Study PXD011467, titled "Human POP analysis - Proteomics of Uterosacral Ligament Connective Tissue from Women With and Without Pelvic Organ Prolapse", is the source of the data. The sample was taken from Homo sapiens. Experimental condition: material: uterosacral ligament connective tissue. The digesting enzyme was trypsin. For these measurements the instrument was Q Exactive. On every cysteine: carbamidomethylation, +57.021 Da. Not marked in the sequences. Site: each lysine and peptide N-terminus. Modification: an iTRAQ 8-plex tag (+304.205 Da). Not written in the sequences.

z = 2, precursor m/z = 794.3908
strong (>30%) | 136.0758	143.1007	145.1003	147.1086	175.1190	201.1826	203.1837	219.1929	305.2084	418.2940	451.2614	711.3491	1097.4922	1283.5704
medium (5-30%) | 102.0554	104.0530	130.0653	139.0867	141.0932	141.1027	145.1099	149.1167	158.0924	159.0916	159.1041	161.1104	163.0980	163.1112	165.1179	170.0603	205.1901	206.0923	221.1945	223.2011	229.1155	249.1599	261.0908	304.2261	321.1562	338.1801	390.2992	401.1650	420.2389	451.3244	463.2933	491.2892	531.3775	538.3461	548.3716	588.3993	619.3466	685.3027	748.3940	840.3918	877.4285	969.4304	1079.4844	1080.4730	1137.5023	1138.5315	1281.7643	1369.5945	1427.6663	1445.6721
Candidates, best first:
  WQEEMELYR (0.99)
PTMs: only the fixed ones | Elemental formula: C64[13C]7H106N17[15N]O21S | Theoretical neutral mass: 1586.7706 Da | Error: -2.2 ppm | Matched intensity: 34% | Bonds covered: 7 of 8 | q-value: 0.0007 | Protein's organism: Homo sapiens | Neutral mass: 1586.767 Da | Order taken from the database: M5-E6
Peak labels: E immonium at 102.0554, M immonium at 104.0530, Y immonium at 136.0758, y1-NH3 at 158.0924, W immonium at 159.0916, y1 at 175.1190, intact tag at 305.2084, y2-NH3 at 321.1562, y2 at 338.1801, y3 at 451.2614, a1 at 463.2933, b1 at 491.2892, b2 at 619.3466, y5 at 711.3491, b3 at 748.3940, y6 at 840.3918, b4 at 877.4285, y7 at 969.4304, y8-H2O at 1079.4844, y8-NH3 at 1080.4730, y8 at 1097.4922, b6 at 1137.5023